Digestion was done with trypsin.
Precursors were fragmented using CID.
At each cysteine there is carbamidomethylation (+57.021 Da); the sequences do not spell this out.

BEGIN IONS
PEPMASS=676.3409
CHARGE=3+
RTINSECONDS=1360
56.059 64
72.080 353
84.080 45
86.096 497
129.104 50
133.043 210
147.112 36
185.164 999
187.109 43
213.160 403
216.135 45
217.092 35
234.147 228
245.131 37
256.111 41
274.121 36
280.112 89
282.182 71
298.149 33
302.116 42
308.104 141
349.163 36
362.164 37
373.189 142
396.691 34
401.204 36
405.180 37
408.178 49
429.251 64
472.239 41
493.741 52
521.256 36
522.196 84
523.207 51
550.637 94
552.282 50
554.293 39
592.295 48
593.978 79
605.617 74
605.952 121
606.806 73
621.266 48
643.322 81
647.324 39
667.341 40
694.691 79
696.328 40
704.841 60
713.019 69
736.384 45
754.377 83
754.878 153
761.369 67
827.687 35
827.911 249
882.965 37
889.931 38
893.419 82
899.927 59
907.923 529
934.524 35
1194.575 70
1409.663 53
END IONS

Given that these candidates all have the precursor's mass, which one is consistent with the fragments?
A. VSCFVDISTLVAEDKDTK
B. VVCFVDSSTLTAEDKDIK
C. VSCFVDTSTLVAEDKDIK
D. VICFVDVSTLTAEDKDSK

D, sequence VICFVDVSTLTAEDKDSK.

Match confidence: secure, 99%
Marked peaks: 147.112: y1 | 234.147: y2 | 592.295: y5 | 396.691: y7^2 | 893.419: y8 | 1194.575: y11 | 647.324: y12^2 | 704.841: y13^2 | 754.377: y14^2 | 827.911: y15^2 | 907.923: y16^2 | 605.617: y16^3 | 213.160: b2 | 373.189: b3 | 129.104: y1-H2O | 216.135: y2-H2O | 696.328: y13-NH3^2 | 185.164: a2 | 187.109: int. VS | 274.121: int. IC | 280.112: int. CF-CO | 308.104: int. CF | 401.204: int. VDVS | 72.080: imm V | 84.080: imm K-NH3 | 86.096: imm L/I | 133.043: imm C(cam) | 605.952: y16^3+i